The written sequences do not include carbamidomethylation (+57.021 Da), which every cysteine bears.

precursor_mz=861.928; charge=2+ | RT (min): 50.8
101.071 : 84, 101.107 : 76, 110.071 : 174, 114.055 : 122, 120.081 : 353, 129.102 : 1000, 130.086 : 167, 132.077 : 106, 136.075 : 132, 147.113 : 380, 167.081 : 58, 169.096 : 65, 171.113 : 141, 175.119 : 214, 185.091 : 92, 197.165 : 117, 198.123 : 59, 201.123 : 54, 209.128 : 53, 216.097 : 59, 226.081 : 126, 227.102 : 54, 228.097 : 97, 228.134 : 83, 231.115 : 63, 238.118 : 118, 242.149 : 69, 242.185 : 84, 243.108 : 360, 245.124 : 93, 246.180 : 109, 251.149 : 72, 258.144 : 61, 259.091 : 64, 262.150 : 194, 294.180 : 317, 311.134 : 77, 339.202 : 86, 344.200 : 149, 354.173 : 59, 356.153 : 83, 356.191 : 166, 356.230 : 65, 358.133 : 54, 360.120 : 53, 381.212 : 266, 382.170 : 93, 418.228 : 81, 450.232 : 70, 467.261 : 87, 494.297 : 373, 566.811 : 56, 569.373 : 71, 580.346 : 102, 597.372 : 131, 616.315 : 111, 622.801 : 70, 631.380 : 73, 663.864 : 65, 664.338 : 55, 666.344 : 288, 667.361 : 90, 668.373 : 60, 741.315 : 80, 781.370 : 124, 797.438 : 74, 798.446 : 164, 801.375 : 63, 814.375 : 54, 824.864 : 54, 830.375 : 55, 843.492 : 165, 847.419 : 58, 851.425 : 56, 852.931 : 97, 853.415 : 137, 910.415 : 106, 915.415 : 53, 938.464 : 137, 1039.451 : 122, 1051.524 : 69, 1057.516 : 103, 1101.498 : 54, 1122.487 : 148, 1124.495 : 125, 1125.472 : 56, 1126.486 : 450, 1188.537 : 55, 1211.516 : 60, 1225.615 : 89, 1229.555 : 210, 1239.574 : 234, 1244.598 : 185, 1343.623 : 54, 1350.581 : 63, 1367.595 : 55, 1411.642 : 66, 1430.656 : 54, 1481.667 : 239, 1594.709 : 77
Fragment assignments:
147.113,y1 +K
294.180,y2 +F
381.212,y3 +S
494.297,y4 +L
666.344,y6 +GD
781.370,y7 +N(deam)
910.415,y8 +E
1039.451,y9 +E
1126.486,y10 +S
1239.574,y11 +L
1481.667,y13 +NQ
242.185,b2 +KI
356.230,b3 +N
597.372,b5 +QL
1057.516,b9
1229.555,b11 +GD
129.102,y1-H2O
130.086,y1-NH3
339.202,b3-NH3
467.261,b4-NH3
580.346,b5-NH3
101.107,a1
569.373,a5
852.931,precursor-H2O^2+
853.415,precursor-NH3^2+
356.191,INQ internal
101.071,imm. Q
120.081,imm. F
Best hit: KINQLSEEN(deam)GDLSFK
Match probability: 99%
Modified residues: deamidation on N9; Molecular formula: C74H119N19O28; Calculated mass: 1721.8472 Da; From protein: Nuclear mitotic apparatus protein 1 (NUMA1, Q14980); Position in protein: 312-326; Species: Homo sapiens; Measured neutral mass: 1721.841 Da

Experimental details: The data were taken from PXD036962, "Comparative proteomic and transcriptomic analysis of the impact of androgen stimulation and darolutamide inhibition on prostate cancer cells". The analysed material came from Homo sapiens. Sample conditions: strain: VCaP; material: prostate cancer cell line. Protein digestion was performed with trypsin. For these measurements the instrument was Q Exactive Plus and fragmentation was done by HCD.